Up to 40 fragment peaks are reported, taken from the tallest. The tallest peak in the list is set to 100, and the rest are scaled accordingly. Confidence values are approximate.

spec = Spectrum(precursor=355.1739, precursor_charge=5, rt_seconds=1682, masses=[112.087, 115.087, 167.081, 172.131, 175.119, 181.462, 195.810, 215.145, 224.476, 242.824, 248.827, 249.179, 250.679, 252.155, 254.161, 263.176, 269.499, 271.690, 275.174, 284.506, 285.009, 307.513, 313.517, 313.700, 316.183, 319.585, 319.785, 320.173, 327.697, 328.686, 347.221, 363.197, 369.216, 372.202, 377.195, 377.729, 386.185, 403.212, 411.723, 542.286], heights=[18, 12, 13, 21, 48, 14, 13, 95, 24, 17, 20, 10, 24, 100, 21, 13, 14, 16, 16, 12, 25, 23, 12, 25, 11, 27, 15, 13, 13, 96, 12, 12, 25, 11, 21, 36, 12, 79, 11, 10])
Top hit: [TMT6plex]-RRET[Phospho]PS[Phospho]PRPMR
Estimated probability: 99%
Next best: none close
Chemical formula: C64[13C]4H121N24[15N]O24P2S
Calculated monoisotopic mass: 1770.8317 Da
Precursor error: +0.8 ppm
Bonds covered: 5 of 10
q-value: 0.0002
From protein: Serine/arginine repetitive matrix protein 2 (SRRM2, Q9UQ35)
Protein positions: 2735-2745
Observed mass: 1770.833 Da
Annotated peaks:
- y5²⁺, 328.686
- y3, 403.212
- y1, 175.119
- b4-H3PO4²⁺, 377.729
- b3³⁺, 224.476
- immonium R-NH3, 112.087
- b2²⁺, 271.690
- b2³⁺, 181.462
- b3-NH3²⁺, 327.697
- y5-NH3²⁺, 320.173
- b2-NH3²⁺, 263.176
- y6-H3PO4²⁺, 363.197
- y3-NH3, 386.185
- y7-H3PO4²⁺, 411.723
- y4-NH3, 542.286

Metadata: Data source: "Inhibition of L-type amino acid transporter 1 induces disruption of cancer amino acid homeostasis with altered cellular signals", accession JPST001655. The material is from Homo sapiens. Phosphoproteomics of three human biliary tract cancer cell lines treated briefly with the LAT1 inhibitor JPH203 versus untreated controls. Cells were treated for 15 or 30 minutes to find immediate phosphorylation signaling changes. Sample details: material: biliary tract cancer cells; strain: KKU-100; time: 30 min; extract: Fe(III)-IMAC phosphopeptide enrichment. Proteolysis was carried out with trypsin. Mass spectrometer: Q Exactive.